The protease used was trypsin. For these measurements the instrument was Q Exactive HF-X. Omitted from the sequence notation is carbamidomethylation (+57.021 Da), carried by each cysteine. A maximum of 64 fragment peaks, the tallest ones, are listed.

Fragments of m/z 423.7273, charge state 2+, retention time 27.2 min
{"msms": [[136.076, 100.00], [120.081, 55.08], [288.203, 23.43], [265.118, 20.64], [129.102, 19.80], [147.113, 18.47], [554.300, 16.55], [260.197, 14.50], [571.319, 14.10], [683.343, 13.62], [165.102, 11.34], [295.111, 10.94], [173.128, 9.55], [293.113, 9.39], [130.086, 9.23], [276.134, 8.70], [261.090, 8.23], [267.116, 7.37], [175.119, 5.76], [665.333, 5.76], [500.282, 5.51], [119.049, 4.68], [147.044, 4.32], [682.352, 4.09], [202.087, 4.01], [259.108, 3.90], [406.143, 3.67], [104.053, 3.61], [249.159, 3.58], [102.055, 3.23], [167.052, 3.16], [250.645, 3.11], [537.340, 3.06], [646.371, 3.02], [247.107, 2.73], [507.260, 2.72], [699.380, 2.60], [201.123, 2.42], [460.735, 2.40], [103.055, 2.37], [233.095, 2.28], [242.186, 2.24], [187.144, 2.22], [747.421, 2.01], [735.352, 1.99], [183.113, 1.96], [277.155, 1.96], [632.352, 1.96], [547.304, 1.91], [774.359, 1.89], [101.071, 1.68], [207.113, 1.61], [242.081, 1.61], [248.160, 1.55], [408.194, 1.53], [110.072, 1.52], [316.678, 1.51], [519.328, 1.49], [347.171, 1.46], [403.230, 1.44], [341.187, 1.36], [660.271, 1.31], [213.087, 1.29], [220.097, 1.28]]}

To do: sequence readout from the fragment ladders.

Precursor (2+) at m/z 423.7273: neutral mass 845.440 Da.

From the C-terminus, the y series, with water plus one proton (19.018) as its origin:
y1 175.119: +156.101 = R
y2 288.203: +113.084 = L/I
y3 403.230: +115.027 = D
y4 500.282: +97.052 = P
y5 571.319: +71.037 = A
y6 699.380: +128.061 = Q
Going from the last y ion to the whole peptide (MH+): 147.07 = F

b ions in order from the N-terminus, measured from a proton (1.007):
b2 276.134: +275.127 = a gap that fits F + Q, or K + M(+15.99) (order open)
b3 347.171: +71.037 = A

The peptide comes out as FQAPDLR, calculated mass 845.440 Da. The mass differences alone cannot distinguish L from I.

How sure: 0.99
Fragment matches: imm F = 120.081, y2 = 288.203, y5 = 571.319, b2 = 276.134, y1 = 175.119, y4 = 500.282, y6-NH3 = 682.352, b2-NH3 = 259.108, y4^2+ = 250.645, y6 = 699.380, y5-H2O^2+ = 277.155, imm Q = 101.071, b3 = 347.171, y3 = 403.230, y6-H2O^2+ = 341.187